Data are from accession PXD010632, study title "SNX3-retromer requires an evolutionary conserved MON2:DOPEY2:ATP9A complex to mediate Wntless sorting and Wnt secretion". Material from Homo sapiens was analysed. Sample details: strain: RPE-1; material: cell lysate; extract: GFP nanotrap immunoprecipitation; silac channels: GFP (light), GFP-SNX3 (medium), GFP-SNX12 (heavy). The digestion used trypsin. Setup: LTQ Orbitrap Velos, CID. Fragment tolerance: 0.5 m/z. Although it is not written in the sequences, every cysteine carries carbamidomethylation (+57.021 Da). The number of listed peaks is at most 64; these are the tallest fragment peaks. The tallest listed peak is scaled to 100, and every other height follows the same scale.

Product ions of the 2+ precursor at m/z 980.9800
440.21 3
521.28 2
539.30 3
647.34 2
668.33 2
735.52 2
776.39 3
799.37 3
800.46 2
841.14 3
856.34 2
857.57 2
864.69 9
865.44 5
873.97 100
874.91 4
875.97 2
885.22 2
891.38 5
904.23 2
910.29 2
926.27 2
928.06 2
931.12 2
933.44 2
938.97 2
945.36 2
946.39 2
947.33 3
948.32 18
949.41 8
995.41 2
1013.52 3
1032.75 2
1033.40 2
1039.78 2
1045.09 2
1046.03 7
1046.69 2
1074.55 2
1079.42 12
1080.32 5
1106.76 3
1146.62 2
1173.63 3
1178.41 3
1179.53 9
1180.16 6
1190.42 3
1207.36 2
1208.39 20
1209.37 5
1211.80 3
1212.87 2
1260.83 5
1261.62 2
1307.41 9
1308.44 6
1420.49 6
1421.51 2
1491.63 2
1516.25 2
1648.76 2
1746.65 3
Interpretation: TIPGTALVEMGDEYAVER(+10), very strong, 99%
Mods: a heavy SILAC label on R18
Molecular formula: C78[13C]6H135N17[15N]4O30S
Monoisotopic mass: 1959.9487 Da
Matched intensity: 62%
Backbone bonds with an ion: 9 of 17
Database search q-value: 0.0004
From protein: Heterogeneous nuclear ribonucleoprotein L-like (HNRNPLL, Q8WVV9)
Residues: 370-387
Neutral mass: 1959.945 Da
Stretches of unproven order: T1-I2, P3-A6, Y14-R18
Ions assigned:
- y(16)++, 873.97
- y(10), 1208.39
- y(8), 948.32
- y(9), 1079.42
- y(11), 1307.41
- y(8) 13C, 949.41
- y(12), 1420.49
- y(11) 13C, 1308.44
- y(9) 13C, 1080.32
- y(10) 13C, 1209.37
- y(7), 891.38
- y(10)-H2O, 1190.42
- y(6), 776.39
- y(16), 1746.65
- b(10), 1013.52
- y(5), 647.34
- y(12) 13C, 1421.51